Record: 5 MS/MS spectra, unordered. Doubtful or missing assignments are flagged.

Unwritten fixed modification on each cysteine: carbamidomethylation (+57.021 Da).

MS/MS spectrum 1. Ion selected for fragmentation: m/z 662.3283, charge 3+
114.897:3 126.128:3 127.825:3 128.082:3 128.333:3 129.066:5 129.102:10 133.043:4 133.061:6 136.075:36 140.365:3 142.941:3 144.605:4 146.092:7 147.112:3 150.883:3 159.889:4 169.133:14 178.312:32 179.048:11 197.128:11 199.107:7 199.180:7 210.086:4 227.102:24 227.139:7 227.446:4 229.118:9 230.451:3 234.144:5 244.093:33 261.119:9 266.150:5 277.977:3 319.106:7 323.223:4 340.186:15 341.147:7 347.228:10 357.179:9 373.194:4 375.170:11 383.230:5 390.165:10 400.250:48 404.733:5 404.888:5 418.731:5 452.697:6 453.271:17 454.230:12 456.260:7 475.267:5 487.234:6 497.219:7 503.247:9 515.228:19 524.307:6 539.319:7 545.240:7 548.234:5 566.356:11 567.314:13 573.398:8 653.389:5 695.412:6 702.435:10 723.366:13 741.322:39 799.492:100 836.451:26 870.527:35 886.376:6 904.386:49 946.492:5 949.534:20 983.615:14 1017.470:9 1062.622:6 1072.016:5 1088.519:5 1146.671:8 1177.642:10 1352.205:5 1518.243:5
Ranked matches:
1. TLCGT[Phospho]PEYLAPEIILSK, leaning
2. T[Phospho]LCGTPEYLAPEIILSK, doubtful
Too few site-determining ions to place the modification firmly.
Peaks accounted for, taking the likeliest candidate: y1+ 147.112 | y2+ 234.144 | y3+ 347.228 | y5+ 573.398 | y6+ 702.435 | y7+ 799.492 | y7++ 400.250 | y8+ 870.527 | y9+ 983.615 | y10+ 1146.671 | b3+ 375.170 | y1-H2O+ 129.102 | b2-H2O+ 197.128 | b5-H3PO4+ 515.228 | b7-H3PO4+ 741.322 | b8-H3PO4+ 904.386 | b9-H3PO4+ 1017.470 | b10-H3PO4+ 1088.519 | int(PE-CO) 199.107 | int(PE) 227.102 | int(PEI) 340.186 | int(PEY) 390.165 | int(PEII) 453.271 | int(PEYL) 503.247 | int(PEIIL) 566.356 | int(PEIILS) 653.389 | imm. C(cam) 133.043 | imm. Y 136.075

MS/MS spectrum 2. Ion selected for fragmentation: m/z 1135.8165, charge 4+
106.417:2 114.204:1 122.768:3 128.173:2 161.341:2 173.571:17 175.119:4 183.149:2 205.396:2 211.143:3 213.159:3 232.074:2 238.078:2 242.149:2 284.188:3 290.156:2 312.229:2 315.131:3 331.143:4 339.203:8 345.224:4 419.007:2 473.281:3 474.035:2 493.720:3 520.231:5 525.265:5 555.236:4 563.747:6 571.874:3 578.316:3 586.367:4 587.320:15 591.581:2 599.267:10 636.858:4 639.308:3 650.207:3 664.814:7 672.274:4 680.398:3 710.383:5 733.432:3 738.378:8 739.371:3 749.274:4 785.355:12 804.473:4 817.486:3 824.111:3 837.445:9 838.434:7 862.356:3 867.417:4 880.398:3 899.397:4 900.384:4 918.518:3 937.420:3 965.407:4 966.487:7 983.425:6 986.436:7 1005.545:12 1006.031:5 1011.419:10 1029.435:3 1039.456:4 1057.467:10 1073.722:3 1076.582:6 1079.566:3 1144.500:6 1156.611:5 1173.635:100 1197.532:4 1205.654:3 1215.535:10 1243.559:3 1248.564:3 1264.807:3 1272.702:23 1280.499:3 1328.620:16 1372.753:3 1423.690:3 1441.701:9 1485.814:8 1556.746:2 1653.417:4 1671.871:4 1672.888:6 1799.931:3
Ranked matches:
1. HAAYNDINSASALIDDSTCAVIVEPIQGEGGVVPASNAFLQGLR, confident
Peaks accounted for: y1+ 175.119 | y3+ 345.224 | y4+ 473.281 | y5+ 586.367 | y6+ 733.432 | y7+ 804.473 | y8+ 918.518 | y9+ 1005.545 | y10+ 1076.582 | y11+ 1173.635 | y11++ 587.320 | y12+ 1272.702 | y12++ 636.858 | y15+ 1485.814 | y17+ 1671.871 | y18+ 1799.931 | b6+ 672.274 | b7+ 785.355 | b8+ 899.397 | b9+ 986.436 | b9++ 493.720 | b10+ 1057.467 | b11+ 1144.500 | b12+ 1215.535 | b13+ 1328.620 | b13++ 664.814 | b14+ 1441.701 | y11-NH3+ 1156.611 | y11-H2O++ 578.316 | b10-H2O+ 1039.456 | b10-H2O++ 520.231 | b11-H2O++ 563.747 | b12-H2O+ 1197.532 | b12-H2O++ 599.267 | b14-H2O+ 1423.690 | int(PI-CO) 183.149 | int(PI) 211.143 | int(VI) 213.159 | int(CA) 232.074 | int(IQ) 242.149 | int(VIV) 312.229 | int(QGE) 315.131 | int(CAV) 331.143 | int(PIQ) 339.203 | int(PIQGE) 525.265 | y17+ isotope 1672.888

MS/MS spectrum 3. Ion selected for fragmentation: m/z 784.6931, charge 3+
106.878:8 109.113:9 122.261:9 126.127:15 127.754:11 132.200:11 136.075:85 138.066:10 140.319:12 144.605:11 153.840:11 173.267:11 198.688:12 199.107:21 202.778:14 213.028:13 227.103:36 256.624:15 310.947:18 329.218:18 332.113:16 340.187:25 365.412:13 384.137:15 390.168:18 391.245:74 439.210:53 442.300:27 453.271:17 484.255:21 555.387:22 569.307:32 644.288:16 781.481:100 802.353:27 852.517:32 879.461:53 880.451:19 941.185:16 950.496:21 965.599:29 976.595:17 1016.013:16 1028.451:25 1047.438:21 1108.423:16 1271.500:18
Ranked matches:
1. T[Phospho]WTLCGTPEYLAPEIILS[Phospho]K, leaning
2. TWT[Phospho]LCGTPEYLAPEIILS[Phospho]K, doubtful
3. TWTLCGT[Phospho]PEYLAPEIILS[Phospho]K, doubtful
Too few site-determining ions to place the modification firmly.
Peaks accounted for, taking the likeliest candidate: y7+ 879.461 | y8+ 950.496 | y3-H3PO4+ 329.218 | y4-H3PO4+ 442.300 | y5-H3PO4+ 555.387 | y7-H3PO4+ 781.481 | y7-H3PO4++ 391.245 | y8-H3PO4+ 852.517 | y9-H3PO4+ 965.599 | b4-H3PO4+ 484.255 | b5-H3PO4+ 644.288 | b7-H3PO4+ 802.353 | b9-H3PO4+ 1028.451 | b9-H2O+ 1108.423 | b10-H2O+ 1271.500 | int(TP) 199.107 | int(PE) 227.103 | int(PEI) 340.187 | int(PEY) 390.168 | int(PEII) 453.271 | imm. Y 136.075 | y7+ isotope 880.451

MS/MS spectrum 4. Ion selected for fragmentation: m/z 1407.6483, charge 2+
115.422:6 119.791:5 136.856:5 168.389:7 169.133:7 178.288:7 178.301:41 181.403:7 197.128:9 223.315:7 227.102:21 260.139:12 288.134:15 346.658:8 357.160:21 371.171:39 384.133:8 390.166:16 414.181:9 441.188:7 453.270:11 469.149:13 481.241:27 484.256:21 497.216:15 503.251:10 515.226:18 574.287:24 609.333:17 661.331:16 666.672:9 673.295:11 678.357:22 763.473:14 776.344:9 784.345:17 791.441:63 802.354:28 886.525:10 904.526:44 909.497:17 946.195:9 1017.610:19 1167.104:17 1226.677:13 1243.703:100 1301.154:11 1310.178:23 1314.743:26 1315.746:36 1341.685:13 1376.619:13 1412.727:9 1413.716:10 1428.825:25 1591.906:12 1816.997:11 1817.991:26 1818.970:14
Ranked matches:
1. TWT[Phospho]LCGTPEYLAPEIILS[Phospho]KGYNK, fairly confident
2. TWTLCGT[Phospho]PEYLAPEIILS[Phospho]KGYNK, doubtful
Too few site-determining ions to place the modification firmly.
Peaks accounted for, taking the likeliest candidate: y4+ 481.241 | y5+ 609.333 | y6+ 776.344 | y11+ 1341.685 | y12+ 1412.727 | b2+ 288.134 | b3+ 469.149 | y6-H3PO4+ 678.357 | y7-H3PO4+ 791.441 | y8-H3PO4+ 904.526 | y9-H3PO4+ 1017.610 | y11-H3PO4+ 1243.703 | y12-H3PO4+ 1314.743 | y16-H3PO4+ 1816.997 | b3-H3PO4+ 371.171 | b4-H3PO4+ 484.256 | b7-H3PO4+ 802.354 | a2+ 260.139 | int(PE) 227.102 | int(PEY) 390.166 | int(PEII) 453.270 | int(PEYL) 503.251 | int(PEYLA) 574.287 | y12-H3PO4+ isotope 1315.746 | y12+ isotope 1413.716

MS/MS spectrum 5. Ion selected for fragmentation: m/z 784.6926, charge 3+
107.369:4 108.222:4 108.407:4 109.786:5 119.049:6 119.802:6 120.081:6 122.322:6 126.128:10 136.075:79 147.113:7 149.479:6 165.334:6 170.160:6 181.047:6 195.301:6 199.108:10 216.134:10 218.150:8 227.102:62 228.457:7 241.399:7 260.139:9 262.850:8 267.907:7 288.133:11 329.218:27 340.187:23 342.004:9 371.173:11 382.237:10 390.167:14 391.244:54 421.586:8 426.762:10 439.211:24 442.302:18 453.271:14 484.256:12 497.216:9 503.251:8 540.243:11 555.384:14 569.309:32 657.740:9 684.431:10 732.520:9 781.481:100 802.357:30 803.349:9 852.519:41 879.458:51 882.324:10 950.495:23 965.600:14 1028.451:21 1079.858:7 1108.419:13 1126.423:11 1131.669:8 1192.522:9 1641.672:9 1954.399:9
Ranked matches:
1. TWTLCGT[Phospho]PEYLAPEIILS[Phospho]K, tentative
2. TWT[Phospho]LCGTPEYLAPEIILS[Phospho]K, tentative
3. T[Phospho]WTLCGTPEYLAPEIILS[Phospho]K, doubtful
Too few site-determining ions to place the modification firmly.
Peaks accounted for, taking the likeliest candidate: y1+ 147.113 | y7+ 879.458 | y8+ 950.495 | b2+ 288.133 | b9+ 1126.423 | y2-H3PO4+ 216.134 | y3-H3PO4+ 329.218 | y4-H3PO4+ 442.302 | y5-H3PO4+ 555.384 | y6-H3PO4+ 684.431 | y7-H3PO4+ 781.481 | y7-H3PO4++ 391.244 | y8-H3PO4+ 852.519 | y8-H3PO4++ 426.762 | y9-H3PO4+ 965.600 | b3-H2O+ 371.173 | b4-H2O+ 484.256 | b7-H3PO4+ 802.357 | b7-H2O+ 882.324 | b9-H3PO4+ 1028.451 | b9-H2O+ 1108.419 | a2+ 260.139 | int(PE-CO) 199.108 | int(PE) 227.102 | int(PEI) 340.187 | int(PEY) 390.167 | int(PEII) 453.271 | int(PEYL) 503.251 | imm. Y 136.075 | b7-H3PO4+ isotope 803.349

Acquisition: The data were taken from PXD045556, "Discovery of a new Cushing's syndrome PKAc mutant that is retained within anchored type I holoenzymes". The study covers Escherichia coli and Homo sapiens. This study characterises a Cushing's syndrome driver mutation in the PKA catalytic subunit (PKAc W196G). These runs measure autophosphorylation of wild-type and W196G PKAc proteins purified from E. coli, comparing tryptic digests of the two forms by quantitative mass spectrometry.